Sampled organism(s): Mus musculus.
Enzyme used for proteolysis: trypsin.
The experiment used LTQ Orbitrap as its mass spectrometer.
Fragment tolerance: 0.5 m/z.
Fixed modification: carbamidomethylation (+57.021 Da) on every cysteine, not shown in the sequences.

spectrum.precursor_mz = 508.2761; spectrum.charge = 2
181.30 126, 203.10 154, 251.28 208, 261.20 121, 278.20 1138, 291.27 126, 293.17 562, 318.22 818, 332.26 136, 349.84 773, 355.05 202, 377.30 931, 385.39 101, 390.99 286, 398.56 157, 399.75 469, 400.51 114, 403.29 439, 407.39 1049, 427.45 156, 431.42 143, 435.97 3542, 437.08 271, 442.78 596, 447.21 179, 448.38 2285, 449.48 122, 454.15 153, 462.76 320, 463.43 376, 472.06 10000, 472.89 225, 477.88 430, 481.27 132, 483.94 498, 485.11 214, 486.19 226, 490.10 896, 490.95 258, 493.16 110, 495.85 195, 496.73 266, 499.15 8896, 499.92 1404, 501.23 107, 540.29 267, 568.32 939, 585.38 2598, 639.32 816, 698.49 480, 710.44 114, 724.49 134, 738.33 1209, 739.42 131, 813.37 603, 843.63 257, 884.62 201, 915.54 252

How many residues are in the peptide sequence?
Length: 9 residues.

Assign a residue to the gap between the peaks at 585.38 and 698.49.
The gap is 113.11, which matches leucine or isoleucine (L/I), residue mass 113.08.

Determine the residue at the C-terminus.
Residue: arginine (R).

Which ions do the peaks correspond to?
m/z 278.20: y2
m/z 293.17: y5++
m/z 318.22: b3
m/z 349.84: y6++
m/z 377.30: y3
m/z 403.29: a4
m/z 407.39: y7++
m/z 442.78: y8++
m/z 448.38: y4
m/z 449.48: y4 iso1
m/z 499.15: p-H2O++
m/z 540.29: a5
m/z 568.32: b5
m/z 585.38: y5
m/z 639.32: b6
m/z 698.49: y6
m/z 738.33: b7
m/z 739.42: b7 iso1
m/z 813.37: y7
m/z 884.62: y8

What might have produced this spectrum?
MADLHAVPR(+6) (99%)

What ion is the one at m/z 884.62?
m/z 884.62 is due to y8, that is, the last 8 residues (ADLHAVPR), charge 1+.

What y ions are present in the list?
y2, y3, y4, y5, y6, y7 and y8.

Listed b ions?
b3, b5, b6 and b7.

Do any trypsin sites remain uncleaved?
No site was missed.